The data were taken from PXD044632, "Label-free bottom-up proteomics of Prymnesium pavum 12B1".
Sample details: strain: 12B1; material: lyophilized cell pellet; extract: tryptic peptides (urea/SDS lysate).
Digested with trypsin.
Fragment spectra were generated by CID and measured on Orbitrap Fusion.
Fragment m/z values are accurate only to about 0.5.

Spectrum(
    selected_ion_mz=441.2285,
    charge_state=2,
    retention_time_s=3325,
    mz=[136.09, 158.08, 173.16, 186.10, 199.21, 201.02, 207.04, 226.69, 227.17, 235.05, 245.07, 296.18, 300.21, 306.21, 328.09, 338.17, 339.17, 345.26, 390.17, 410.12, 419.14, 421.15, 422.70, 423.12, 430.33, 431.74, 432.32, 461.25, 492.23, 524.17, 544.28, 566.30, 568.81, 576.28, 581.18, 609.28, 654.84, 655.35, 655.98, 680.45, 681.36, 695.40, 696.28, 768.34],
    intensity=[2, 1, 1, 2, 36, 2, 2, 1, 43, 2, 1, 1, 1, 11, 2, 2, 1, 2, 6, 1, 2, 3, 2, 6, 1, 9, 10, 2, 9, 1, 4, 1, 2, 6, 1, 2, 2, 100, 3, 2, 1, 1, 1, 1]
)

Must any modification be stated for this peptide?
No modification to report.

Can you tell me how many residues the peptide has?
7 residues.

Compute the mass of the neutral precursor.
(m/z − 1.00728) × 2 = 880.442 Da.

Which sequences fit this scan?
LIYADMR
Certainty: 0.99

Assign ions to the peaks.
199.21 (a2) | 227.17 (b2) | 306.21 (y2) | 328.09 (y5(2+)) | 390.17 (b3) | 421.15 (y3) | 432.32 (prec-H2O(2+)) | 492.23 (y4) | 576.28 (b5) | 655.35 (y5)

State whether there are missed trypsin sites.
Missed cleavages: none.

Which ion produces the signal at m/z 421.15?
The peak at m/z 421.15 comes from y3, that is, the last 3 residues (DMR), charge 1+.